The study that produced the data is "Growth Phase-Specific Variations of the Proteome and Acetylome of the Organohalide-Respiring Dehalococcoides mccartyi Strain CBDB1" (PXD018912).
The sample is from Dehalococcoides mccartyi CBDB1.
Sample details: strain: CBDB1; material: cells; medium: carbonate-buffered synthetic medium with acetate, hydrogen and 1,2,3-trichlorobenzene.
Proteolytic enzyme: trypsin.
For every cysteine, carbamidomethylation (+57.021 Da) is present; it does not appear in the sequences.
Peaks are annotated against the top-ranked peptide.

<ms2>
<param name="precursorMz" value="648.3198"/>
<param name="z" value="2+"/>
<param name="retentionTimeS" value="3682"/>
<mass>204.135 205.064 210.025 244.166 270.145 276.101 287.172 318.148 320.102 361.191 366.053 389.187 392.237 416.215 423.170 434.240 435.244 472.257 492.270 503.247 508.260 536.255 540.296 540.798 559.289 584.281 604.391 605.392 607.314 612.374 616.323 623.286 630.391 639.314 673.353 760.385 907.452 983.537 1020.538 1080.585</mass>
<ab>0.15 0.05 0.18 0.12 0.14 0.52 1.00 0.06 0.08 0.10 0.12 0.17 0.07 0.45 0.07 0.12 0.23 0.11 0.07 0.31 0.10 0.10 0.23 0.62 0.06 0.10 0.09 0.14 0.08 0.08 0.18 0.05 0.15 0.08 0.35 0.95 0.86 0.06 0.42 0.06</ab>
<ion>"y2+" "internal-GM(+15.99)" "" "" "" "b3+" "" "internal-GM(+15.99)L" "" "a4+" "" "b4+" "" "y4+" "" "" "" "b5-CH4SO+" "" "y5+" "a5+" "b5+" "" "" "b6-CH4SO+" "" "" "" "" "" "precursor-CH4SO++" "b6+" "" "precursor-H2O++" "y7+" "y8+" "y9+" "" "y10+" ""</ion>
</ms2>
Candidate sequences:
1) AGM(+15.99)LFSGLSPDGK (confident, 99%)
Elemental formula: C56H90N14O19S; Calculated mass: 1294.6227 Da; Organism: Dehalococcoides mccartyi